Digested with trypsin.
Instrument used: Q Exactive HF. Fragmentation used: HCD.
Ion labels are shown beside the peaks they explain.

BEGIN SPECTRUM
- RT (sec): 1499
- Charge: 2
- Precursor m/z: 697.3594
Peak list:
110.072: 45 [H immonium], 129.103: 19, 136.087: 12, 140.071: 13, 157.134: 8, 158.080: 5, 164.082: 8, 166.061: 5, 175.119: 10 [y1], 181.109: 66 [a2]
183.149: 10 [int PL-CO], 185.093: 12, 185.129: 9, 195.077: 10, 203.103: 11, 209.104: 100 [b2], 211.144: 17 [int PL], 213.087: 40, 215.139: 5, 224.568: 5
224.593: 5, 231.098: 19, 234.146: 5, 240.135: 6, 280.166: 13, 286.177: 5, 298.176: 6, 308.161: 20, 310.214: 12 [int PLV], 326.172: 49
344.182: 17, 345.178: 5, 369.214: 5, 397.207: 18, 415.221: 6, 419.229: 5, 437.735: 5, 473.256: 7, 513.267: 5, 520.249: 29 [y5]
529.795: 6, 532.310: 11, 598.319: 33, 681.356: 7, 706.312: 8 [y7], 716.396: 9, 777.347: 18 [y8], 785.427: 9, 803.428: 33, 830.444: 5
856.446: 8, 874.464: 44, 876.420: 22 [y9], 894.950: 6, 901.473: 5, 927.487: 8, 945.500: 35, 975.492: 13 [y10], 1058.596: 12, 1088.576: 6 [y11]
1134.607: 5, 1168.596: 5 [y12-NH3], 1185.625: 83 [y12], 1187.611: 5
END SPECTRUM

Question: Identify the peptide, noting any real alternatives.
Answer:
* HAPLVVAADGNSSR, 0.90

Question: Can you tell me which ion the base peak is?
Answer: m/z 209.104 is due to b2, that is, the first 2 residues (HA), charge 1+.

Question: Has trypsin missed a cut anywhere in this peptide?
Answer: The peptide contains none.

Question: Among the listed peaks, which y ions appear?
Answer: y1, y5, y7, y8, y9, y10, y11 and y12.

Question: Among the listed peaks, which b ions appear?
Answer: b2.